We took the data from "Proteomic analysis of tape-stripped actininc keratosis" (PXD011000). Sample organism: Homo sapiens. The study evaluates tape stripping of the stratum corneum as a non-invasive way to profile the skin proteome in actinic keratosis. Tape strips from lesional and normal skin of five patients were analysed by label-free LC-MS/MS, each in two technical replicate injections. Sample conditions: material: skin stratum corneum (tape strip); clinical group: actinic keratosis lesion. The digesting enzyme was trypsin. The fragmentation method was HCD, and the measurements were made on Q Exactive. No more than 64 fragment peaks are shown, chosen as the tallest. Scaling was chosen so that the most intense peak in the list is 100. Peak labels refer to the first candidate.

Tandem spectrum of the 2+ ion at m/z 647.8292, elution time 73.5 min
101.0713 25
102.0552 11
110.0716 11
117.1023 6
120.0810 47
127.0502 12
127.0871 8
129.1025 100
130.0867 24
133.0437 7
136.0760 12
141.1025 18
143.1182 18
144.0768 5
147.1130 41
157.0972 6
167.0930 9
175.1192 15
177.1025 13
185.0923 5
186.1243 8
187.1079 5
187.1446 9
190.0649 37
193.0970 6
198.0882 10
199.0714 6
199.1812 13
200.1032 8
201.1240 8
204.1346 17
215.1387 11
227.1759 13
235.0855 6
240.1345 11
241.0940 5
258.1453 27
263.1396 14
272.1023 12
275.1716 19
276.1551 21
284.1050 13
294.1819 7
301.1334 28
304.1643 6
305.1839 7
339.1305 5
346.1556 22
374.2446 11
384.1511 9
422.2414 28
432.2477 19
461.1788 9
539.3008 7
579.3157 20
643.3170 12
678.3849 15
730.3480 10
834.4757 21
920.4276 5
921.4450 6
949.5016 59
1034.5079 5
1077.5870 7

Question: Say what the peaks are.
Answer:
mz,ion
129.1025,y1-H2O
949.5016,y9
120.0810,imm F
147.1130,y1
190.0649,a1
258.1453,y2-H2O
130.0867,y1-NH3
346.1556,b2
276.1551,y2
834.4757,y8
579.3157,y5
432.2477,y4
678.3849,y6
102.0552,imm E
461.1788,b3
1077.5870,y10
133.0437,imm C(cam)
539.3008,y10++
304.1643,VFG internal
920.4276,b8

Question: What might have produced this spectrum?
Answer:
  [Carbamidomethyl]-C[Carbamidomethyl]KDGVVFGVEK (0.90)

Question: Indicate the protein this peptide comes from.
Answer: Proteasome subunit alpha type-3 (PSMA3, P25788), residues 42 to 52.

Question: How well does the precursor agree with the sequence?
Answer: Using the theoretical m/z of 647.8266, one obtains an error of +4.0 ppm.

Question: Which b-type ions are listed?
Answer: b2, b3 and b8.